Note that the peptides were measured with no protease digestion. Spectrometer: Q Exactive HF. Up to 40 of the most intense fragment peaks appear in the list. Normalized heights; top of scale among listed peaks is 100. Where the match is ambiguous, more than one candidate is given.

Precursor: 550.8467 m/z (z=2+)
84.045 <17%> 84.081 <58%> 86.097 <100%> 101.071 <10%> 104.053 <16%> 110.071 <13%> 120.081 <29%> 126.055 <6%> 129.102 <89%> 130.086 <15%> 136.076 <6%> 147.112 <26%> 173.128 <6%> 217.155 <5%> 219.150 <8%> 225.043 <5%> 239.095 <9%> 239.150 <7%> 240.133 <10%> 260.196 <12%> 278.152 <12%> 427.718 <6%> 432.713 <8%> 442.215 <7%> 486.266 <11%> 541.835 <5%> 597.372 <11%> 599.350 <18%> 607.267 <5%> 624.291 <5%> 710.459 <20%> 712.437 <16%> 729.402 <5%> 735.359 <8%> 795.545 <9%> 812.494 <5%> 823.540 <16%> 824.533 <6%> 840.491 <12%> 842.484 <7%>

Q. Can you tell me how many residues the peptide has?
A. It contains 9 residues.

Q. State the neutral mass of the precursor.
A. The expression (m/z − 1.00728) × 2 evaluates to 1099.679 Da.

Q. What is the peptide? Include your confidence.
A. RIVEVLLMK [firm]

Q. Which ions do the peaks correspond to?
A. 147.112 (y1) | 278.152 (y2) | 597.372 (b5) | 710.459 (b6) | 823.540 (b7) | 129.102 (y1-H2O) | 130.086 (y1-NH3) | 795.545 (a7) | 541.835 (p-H2O++) | 84.045 (imm. E-H2O) | 84.081 (imm. K-NH3) | 86.097 (imm. L/I) | 104.053 (imm. M)